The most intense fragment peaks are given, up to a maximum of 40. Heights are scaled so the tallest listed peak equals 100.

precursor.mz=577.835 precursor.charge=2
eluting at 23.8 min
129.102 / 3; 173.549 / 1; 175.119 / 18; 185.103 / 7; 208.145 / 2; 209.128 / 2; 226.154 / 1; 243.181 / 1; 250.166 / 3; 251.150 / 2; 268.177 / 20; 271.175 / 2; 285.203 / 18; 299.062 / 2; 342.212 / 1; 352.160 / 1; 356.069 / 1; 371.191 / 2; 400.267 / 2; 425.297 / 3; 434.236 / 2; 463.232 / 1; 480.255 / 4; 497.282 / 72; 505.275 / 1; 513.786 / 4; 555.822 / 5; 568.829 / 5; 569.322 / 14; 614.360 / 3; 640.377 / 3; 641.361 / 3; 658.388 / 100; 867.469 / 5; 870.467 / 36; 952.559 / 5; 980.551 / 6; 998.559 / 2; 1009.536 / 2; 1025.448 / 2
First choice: KRPDPTTAIR
Confidence: almost certain
Could also be: none
Modified residues: none
Chemical formula: C49H87N17O15
Monoisotopic mass: 1153.6568 Da
Explained intensity: 88%
Bonds covered: 5 of 9
Measured neutral mass: 1153.655 Da
Explained peaks: 175.119 [y1]; 658.388 [y6]; 870.467 [y8]; 513.786 [y9^2]; 285.203 [b2]; 497.282 [b4]; 867.469 [b8]; 434.236 [b8^2]; 980.551 [b9]; 271.175 [y2-NH3]; 342.212 [y3-NH3]; 640.377 [y6-H2O]; 641.361 [y6-NH3]; 1009.536 [y9-NH3]; 505.275 [y9-NH3^2]; 268.177 [b2-NH3]; 480.255 [b4-NH3]; 952.559 [a9]; 568.829 [p-H2O^2]; 569.322 [p-NH3^2]; 371.191 [int PTTA]

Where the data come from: The proteins had been digested by trypsin. Run on Orbitrap Fusion.